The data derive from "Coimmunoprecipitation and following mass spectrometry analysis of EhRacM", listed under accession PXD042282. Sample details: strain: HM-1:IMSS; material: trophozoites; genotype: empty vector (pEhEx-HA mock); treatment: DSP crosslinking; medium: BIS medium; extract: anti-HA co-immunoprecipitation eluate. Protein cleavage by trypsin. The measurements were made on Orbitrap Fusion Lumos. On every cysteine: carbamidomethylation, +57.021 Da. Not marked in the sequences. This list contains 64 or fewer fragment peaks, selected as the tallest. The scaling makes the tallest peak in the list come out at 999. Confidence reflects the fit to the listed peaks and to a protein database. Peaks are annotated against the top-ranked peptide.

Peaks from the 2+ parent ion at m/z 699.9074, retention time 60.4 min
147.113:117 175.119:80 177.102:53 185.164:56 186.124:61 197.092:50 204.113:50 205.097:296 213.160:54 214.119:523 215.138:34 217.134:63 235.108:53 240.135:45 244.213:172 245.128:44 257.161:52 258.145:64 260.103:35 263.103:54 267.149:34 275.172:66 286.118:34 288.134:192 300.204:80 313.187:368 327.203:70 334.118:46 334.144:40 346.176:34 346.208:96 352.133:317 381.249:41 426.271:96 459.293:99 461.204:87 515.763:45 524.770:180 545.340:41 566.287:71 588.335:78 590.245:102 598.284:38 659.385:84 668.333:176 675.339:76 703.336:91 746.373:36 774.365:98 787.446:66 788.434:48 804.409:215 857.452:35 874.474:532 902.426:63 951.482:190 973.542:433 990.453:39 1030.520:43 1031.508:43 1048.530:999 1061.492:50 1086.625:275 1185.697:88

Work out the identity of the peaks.
y1+ +R 175.119, y5+ 545.340, y6+ +N 659.385, y7+ +Q 787.446, y8+ +S 874.474, y9+ +V 973.542, y10+ +L 1086.625, y11+ +V 1185.697, b2+ +VN 214.119, b3+ +V 313.187, b4+ +L 426.271, y8-NH3+ 857.452, b2-NH3+ 197.092, a2+ 186.124, int. GSL-H2O 240.135, int. GSL 258.145, int. NVL 327.203

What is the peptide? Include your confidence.
VNVLVSQNGSLLR
P(correct): 0.99
Could also be: -
Looks chimeric with: FGM[Oxidation]PFTDELAQK, 2+, precursor 700.33. Ions: y1+ 147.113, b2+ 205.097, y2+ 275.172, y3+ 346.208, b3+ 352.133, y4+ 459.293, y5+ 588.335, y7+ 804.409, y8+ 951.482, y9+ 1048.530